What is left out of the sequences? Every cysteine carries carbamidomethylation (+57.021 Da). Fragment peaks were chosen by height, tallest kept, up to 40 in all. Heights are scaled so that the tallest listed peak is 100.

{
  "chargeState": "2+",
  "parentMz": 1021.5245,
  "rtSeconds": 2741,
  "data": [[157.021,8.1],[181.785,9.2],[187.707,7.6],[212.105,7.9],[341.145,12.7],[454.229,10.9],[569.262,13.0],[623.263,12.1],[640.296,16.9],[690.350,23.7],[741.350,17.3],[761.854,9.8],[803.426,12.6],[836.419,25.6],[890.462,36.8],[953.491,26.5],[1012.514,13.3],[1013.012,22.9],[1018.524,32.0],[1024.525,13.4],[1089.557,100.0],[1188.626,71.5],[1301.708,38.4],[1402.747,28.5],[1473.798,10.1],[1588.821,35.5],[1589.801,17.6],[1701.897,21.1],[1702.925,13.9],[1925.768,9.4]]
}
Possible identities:
- NPELDATLVAQSIADQ[+0.9840]ISR (90%)
PTMs: deamidation on Q16
Monoisotopic mass: 2041.0328 Da
Mass error: +0.8 ppm
Intensity explained: 89%
Cleavages seen: 12 of 18
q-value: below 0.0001
Order not fixed by the main ion series: N1-P2, A14-R19
Annotated peaks: y10 (1089.56), y11 (1188.63), y12 (1301.71), y8 (890.46), y15 (1588.82), y9 (1018.52), y13 (1402.75), b9 (953.49), b8-H2O (836.42), y6 (690.35), parent-NH3 2+ (1013.01), y16 (1701.90), b7 (741.35), b6 (640.30), b10 (1024.53), parent-H2O 2+ (1012.51), b5 (569.26), b3 (341.15), y7 (803.43), b6-NH3 (623.26), b4 (454.23), y14 (1473.80), b2 (212.11)

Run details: This sample is of Ferrimicrobium acidiphilum DSM 19497 origin. Sample details: strain: DSM 19497; material: cells. Cleavage enzyme: trypsin. Precursors were fragmented using HCD; instrument: Orbitrap Fusion.